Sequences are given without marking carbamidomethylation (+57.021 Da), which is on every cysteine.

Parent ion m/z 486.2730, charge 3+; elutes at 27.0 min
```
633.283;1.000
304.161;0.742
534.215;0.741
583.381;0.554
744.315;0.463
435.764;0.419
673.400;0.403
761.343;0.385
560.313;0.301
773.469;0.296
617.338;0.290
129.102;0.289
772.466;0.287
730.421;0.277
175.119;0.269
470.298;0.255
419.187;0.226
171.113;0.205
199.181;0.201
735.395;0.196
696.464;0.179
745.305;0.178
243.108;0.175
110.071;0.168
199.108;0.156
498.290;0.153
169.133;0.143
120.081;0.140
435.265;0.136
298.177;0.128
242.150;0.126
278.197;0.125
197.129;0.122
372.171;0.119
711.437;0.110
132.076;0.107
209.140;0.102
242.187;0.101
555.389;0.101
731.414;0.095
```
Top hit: LKEVLLQVDDER
Reliability: toss-up, 50%
Other candidates: LKEVILQVDDER [toss-up, 50%]
The sequence fits with Ile and with Leu.
Observed mass: 1455.797 Da
Fragment assignments under the best match:
```
633.283;1.000 [y5]
304.161;0.742 [y2]
534.215;0.741 [y4]
583.381;0.554 [b5]
744.315;0.463 [y6-NH3]
435.764;0.419 [?]
673.400;0.403 [?]
761.343;0.385 [y6]
560.313;0.301 [?]
773.469;0.296 [?]
617.338;0.290 [?]
129.102;0.289 [?]
772.466;0.287 [?]
730.421;0.277 [?]
175.119;0.269 [y1]
470.298;0.255 [b4]
419.187;0.226 [y3]
171.113;0.205 [?]
199.181;0.201 [?]
735.395;0.196 [?]
696.464;0.179 [b6]
745.305;0.178 [?]
243.108;0.175 [?]
110.071;0.168 [?]
199.108;0.156 [?]
498.290;0.153 [?]
169.133;0.143 [?]
120.081;0.140 [?]
435.265;0.136 [?]
298.177;0.128 [?]
242.150;0.126 [int. LQ]
278.197;0.125 [?]
197.129;0.122 [?]
372.171;0.119 [y6-H2O++]
711.437;0.110 [?]
132.076;0.107 [?]
209.140;0.102 [?]
242.187;0.101 [b2]
555.389;0.101 [a5]
731.414;0.095 [?]
```

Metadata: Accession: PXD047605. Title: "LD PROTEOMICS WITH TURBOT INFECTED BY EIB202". In terms of species, the sample is from Scophthalmus maximus. Conditions of this sample: material: liver lipid droplets; time: 48 hours post-injection; treatment: PBS injection (control). Digestion protease: trypsin. Instrument and fragmentation method: Q Exactive HF, HCD.